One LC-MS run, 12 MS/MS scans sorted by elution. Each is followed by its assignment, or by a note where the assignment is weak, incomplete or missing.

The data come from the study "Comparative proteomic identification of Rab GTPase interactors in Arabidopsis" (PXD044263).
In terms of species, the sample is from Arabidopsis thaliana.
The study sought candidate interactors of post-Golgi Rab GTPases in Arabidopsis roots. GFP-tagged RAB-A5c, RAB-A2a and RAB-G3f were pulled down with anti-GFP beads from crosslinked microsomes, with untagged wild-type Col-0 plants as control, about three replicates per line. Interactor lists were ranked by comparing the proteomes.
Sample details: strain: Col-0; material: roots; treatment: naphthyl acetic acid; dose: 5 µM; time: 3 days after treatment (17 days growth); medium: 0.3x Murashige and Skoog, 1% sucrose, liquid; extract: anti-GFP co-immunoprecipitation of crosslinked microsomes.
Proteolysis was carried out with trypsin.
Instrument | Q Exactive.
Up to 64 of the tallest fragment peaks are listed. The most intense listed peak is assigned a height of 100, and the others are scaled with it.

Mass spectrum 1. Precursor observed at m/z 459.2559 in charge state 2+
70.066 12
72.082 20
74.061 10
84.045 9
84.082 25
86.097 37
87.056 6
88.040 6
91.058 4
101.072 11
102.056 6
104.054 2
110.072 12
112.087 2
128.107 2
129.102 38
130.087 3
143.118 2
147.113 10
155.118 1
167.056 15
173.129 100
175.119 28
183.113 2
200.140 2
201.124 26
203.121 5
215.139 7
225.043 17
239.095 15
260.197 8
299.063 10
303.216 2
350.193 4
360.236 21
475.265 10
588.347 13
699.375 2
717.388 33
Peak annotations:
mz,ion
175.119,y1
303.216,y2
360.236,y3
475.265,y4
588.347,y5
717.388,y6
201.124,b2
699.375,y6-H2O
350.193,y6-H2O²⁺
183.113,b2-H2O
74.061,a1
173.129,a2
72.082,imm(V)
84.045,imm(E-H2O)
84.082,imm(K-NH3)
86.097,imm(L/I)
88.040,imm(D)
102.056,imm(E)
112.087,imm(R-NH3)
Shortlist:
- TVELDGKR - 0.99
Theoretical neutral mass: 916.4978 Da
Intensity explained: 66%
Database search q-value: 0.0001

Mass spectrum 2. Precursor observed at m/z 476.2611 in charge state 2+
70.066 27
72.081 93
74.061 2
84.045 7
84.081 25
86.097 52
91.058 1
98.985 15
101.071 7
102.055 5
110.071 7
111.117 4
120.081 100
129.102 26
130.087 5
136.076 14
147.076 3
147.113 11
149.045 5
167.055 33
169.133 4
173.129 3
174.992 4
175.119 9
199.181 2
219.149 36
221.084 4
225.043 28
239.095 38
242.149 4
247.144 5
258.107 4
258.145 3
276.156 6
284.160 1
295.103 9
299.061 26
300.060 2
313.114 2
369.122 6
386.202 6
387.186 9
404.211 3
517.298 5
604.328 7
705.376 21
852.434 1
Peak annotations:
mz,ion
147.113,y1
276.156,y2
404.211,y3
517.298,y4
604.328,y5
705.376,y6
247.144,b2
129.102,y1-H2O
130.087,y1-NH3
258.145,y2-H2O
386.202,y3-H2O
387.186,y3-NH3
219.149,a2
242.149,LQ internal
258.107,QE internal
72.081,imm(V)
74.061,imm(T)
84.045,imm(E-H2O)
84.081,imm(K-NH3)
86.097,imm(L/I)
101.071,imm(Q)
102.055,imm(E)
120.081,imm(F)
Shortlist:
- VFTSLQEK - 0.50
- VFTSIQEK - 0.50

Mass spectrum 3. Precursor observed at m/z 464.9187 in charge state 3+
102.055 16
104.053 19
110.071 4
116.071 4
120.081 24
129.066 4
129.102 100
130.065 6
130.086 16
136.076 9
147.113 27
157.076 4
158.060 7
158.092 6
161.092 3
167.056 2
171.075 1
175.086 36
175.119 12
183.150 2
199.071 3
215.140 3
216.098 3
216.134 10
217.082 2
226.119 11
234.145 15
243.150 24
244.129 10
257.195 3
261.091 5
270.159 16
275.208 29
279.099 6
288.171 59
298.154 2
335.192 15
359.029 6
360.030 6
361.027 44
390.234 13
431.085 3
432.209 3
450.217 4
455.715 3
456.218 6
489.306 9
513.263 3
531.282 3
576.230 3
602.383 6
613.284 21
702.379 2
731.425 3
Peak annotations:
mz,ion
147.113,y1
275.208,y2
390.234,y3
489.306,y4
602.383,y5
731.425,y6
216.134,b2
432.209,b4
531.282,b5
129.102,y1-H2O
130.086,y1-NH3
257.195,y2-H2O
513.263,b5-H2O
102.055,imm(E)
104.053,imm(M)
Shortlist:
- SKESVMEIVDKK - 0.99
Theoretical neutral mass: 1391.7330 Da
Intensity explained: 40%
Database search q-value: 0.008

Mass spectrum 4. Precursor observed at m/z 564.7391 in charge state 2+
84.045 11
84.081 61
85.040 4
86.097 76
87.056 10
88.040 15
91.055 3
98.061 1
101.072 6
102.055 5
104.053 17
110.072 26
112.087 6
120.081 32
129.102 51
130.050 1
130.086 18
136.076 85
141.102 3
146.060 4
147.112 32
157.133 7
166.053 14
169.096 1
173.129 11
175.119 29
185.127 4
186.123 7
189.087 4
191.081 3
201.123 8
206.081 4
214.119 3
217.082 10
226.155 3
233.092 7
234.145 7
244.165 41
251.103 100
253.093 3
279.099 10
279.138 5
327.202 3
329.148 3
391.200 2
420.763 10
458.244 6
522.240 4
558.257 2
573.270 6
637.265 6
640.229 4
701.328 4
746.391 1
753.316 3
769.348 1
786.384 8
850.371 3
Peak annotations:
mz,ion
147.112,y1
244.165,y2
391.200,y3
522.240,y4
637.265,y5
850.371,y7
279.099,b2
129.102,y1-H2O
130.086,y1-NH3
226.155,y2-H2O
327.202,y3-CH4SO
458.244,y4-CH4SO
573.270,y5-CH4SO
786.384,y7-CH4SO
88.040,a1
251.103,a2
186.123,NV-CO internal
214.119,NV internal
329.148,NVD internal
84.081,imm(K-NH3)
87.056,imm(N)
104.053,imm(M)
136.076,imm(Y)
Shortlist:
- DYNVDMM[+15.9949]PK - 0.90
- DYNVDM[+15.9949]MPK - 0.10
Theoretical neutral mass: 1127.4627 Da
Intensity explained: 61%

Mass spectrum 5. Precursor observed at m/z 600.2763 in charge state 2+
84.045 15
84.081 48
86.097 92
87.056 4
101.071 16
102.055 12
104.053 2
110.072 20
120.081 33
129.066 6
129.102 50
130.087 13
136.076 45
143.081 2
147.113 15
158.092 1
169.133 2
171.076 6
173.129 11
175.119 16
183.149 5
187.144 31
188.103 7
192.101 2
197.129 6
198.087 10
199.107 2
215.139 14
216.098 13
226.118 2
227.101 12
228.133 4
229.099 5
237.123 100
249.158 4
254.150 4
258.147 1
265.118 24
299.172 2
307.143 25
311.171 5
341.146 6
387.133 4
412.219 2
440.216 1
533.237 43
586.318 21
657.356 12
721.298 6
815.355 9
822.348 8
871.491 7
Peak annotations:
mz,ion
147.113,y1
307.143,y2
533.237,y4
721.298,y6
822.348,y7
265.118,b2
129.102,y1-H2O
130.087,y1-NH3
237.123,a2
187.144,LT-CO internal
197.129,LT-H2O internal
199.107,PE-CO internal
215.139,LT internal
227.101,PE internal
229.099,MP internal
387.133,PEC[+57.0215] internal
84.045,imm(E-H2O)
84.081,imm(K-NH3)
86.097,imm(L/I)
102.055,imm(E)
104.053,imm(M)
136.076,imm(Y)
Shortlist:
- TYLTGMPEC[+57.0215]K - 0.99
Theoretical neutral mass: 1198.5362 Da
Intensity explained: 71%
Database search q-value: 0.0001

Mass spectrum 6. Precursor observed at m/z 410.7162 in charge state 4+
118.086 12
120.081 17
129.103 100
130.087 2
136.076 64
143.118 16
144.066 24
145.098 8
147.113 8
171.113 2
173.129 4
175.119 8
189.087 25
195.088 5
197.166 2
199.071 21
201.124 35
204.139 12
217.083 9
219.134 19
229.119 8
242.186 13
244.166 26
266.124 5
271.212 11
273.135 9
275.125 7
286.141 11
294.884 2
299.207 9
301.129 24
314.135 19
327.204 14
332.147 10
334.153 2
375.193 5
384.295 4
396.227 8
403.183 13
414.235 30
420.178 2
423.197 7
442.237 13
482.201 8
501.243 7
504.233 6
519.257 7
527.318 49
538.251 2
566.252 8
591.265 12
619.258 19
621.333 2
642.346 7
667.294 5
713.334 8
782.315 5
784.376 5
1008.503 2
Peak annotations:
mz,ion
118.086,y1
219.134,y2
519.257,y4
713.334,y6
784.376,y7
334.153,y9³⁺
242.186,b2
299.207,b3
527.318,b5
201.124,y2-H2O
501.243,y4-H2O
271.212,a3
266.124,AGH internal
286.141,GLD internal
332.147,GHH internal
403.183,AGHH internal
414.235,KGLD internal
136.076,imm(Y)
Shortlist:
- LKGLDIDTAGHHYTV - 0.99
Theoretical neutral mass: 1638.8366 Da
Intensity explained: 39%
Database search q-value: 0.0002

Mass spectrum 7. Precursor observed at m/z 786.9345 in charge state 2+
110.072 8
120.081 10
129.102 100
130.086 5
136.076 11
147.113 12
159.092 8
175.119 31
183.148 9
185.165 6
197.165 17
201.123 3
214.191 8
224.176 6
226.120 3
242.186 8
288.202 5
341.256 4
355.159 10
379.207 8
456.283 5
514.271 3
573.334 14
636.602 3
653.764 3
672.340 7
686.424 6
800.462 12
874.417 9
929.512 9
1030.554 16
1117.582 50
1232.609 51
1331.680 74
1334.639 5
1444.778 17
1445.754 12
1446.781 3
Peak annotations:
mz,ion
175.119,y1
288.202,y2
573.334,y5
686.424,y6
800.462,y7
929.512,y8
1030.554,y9
1117.582,y10
1232.609,y11
1331.680,y12
1444.778,y13
242.186,b2
341.256,b3
456.283,b4
224.176,b2-H2O
214.191,a2
Shortlist:
- KIVDSTENLGEVLR - 0.99
Theoretical neutral mass: 1571.8519 Da
Intensity explained: 55%
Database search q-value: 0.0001

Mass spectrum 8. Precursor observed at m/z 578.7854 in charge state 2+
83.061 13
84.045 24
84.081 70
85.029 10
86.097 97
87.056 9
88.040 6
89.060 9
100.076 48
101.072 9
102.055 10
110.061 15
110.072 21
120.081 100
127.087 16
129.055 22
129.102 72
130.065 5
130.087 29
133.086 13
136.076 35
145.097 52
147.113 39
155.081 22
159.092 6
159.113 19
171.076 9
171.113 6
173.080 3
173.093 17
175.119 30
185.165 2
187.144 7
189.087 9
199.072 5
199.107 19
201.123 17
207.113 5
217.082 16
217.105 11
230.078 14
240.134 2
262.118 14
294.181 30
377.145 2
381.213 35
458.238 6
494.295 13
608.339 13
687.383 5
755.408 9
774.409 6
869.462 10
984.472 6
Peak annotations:
mz,ion
147.113,y1
294.181,y2
381.213,y3
494.295,y4
608.339,y5
755.408,y6
984.472,y8
173.093,b2
129.102,y1-H2O
130.087,y1-NH3
155.081,b2-H2O
145.097,a2
189.087,TD-CO internal
199.072,TD-H2O internal
201.123,LS internal
217.082,TD internal
230.078,DN internal
262.118,NF internal
377.145,DNF internal
84.081,imm(K-NH3)
86.097,imm(L/I)
87.056,imm(N)
88.040,imm(D)
120.081,imm(F)
Shortlist:
- ATDNFNLSFK - 0.99
Theoretical neutral mass: 1155.5560 Da
Intensity explained: 64%
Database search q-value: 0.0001

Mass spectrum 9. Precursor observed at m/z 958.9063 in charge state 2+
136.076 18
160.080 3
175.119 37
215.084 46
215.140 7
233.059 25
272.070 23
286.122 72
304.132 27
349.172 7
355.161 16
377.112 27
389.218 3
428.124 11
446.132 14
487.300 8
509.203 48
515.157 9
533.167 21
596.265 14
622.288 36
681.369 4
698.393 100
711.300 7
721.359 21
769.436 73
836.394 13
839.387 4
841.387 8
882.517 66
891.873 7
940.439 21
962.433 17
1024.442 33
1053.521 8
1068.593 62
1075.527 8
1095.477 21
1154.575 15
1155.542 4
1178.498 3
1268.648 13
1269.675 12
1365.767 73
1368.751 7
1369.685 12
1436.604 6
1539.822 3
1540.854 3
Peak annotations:
mz,ion
349.172,y3
509.203,y4
622.288,y5
721.359,y6
836.394,y7
1024.442,y9
1095.477,y10
304.132,b3
1436.604,y13-CH4SO
215.084,b2-H2O
286.122,b3-H2O
Shortlist:
- MTAIEEM[+15.9949]AGMDVLC[+57.0215]SDK - 0.99
Theoretical neutral mass: 1915.8036 Da
Intensity explained: 30%
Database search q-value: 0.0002

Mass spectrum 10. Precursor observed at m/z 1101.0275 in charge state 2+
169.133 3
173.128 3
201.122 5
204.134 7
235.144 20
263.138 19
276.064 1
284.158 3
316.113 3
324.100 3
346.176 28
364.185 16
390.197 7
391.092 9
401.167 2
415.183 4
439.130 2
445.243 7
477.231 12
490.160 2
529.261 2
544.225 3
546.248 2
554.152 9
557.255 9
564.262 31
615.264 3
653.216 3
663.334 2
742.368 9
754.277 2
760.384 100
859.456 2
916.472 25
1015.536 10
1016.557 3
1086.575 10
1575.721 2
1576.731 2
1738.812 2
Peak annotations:
mz,ion
204.134,y2
390.197,y4
477.231,y5
564.262,y6
663.334,y7
760.384,y8
859.456,y9
916.472,y10
1015.536,y11
1086.575,y12
1575.721,y16
1738.812,y17
263.138,b2
364.185,b3
546.248,y6-H2O
742.368,y8-H2O
346.176,b3-H2O
445.243,b4-H2O
235.144,a2
173.128,VT-CO internal
201.122,VT internal
276.064,C[+57.0215]D internal
284.158,PVS internal
324.100,YC[+57.0215] internal
391.092,C[+57.0215]DD internal
401.167,DDVA internal
439.130,YC[+57.0215]D internal
490.160,C[+57.0215]DDV internal
554.152,YC[+57.0215]DD internal
557.255,PVSSGE internal
1576.731,y16 iso1
Shortlist:
- YVTVYC[+57.0215]DDVAVGVPVSSGEGK - 0.99
Theoretical neutral mass: 2200.0358 Da
Intensity explained: 93%
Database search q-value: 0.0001

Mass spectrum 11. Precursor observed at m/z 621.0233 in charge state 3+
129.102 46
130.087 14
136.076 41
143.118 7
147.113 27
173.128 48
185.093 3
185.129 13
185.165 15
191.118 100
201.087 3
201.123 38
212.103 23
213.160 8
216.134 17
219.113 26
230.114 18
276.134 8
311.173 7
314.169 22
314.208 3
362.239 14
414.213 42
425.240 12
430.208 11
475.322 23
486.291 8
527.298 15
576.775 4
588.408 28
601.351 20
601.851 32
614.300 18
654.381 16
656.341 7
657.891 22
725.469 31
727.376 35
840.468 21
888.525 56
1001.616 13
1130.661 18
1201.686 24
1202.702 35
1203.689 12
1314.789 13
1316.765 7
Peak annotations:
mz,ion
147.113,y1
362.239,y3
475.322,y4
588.408,y5
725.469,y6
888.525,y7
1001.616,y8
1130.661,y9
1201.686,y10
601.351,y10²⁺
1314.789,y11
657.891,y11²⁺
219.113,b2
129.102,y1-H2O
130.087,y1-NH3
430.208,b4-H2O
191.118,a2
173.128,TV-CO internal
185.129,LA internal
185.165,VL-CO internal
201.087,AE internal
201.123,TV internal
212.103,QT-H2O internal
213.160,VL internal
216.134,SK internal
230.114,QT internal
276.134,FQ internal
314.169,LAE internal
314.208,TVL internal
414.213,IYH internal
527.298,IYHI internal
136.076,imm(Y)
Shortlist:
- AFQTVLAEIYHIISKK - 0.99
Theoretical neutral mass: 1860.0509 Da
Intensity explained: 78%
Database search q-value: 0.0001

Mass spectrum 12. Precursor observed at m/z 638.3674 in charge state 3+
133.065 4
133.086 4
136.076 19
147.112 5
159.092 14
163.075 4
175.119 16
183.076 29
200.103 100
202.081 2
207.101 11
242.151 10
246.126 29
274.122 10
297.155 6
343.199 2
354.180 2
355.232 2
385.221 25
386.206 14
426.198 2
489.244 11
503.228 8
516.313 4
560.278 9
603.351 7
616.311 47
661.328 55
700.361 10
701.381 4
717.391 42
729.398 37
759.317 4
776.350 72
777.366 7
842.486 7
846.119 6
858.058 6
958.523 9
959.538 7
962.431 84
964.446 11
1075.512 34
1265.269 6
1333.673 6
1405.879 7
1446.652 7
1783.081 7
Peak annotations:
mz,ion
147.112,y1
516.313,y4
603.351,y5
717.391,y6
958.523,y9
274.122,b2
503.228,b4
616.311,b5
729.398,b6
842.486,b7
385.221,y3-H2O
386.206,y3-NH3
700.361,y6-NH3
246.126,a2
242.151,LGA internal
343.199,ITQ internal
355.232,QLL internal
Shortlist:
- C[+57.0215]ITQLLLLGAINSIQQK - 0.99
Theoretical neutral mass: 1912.0816 Da
Intensity explained: 32%
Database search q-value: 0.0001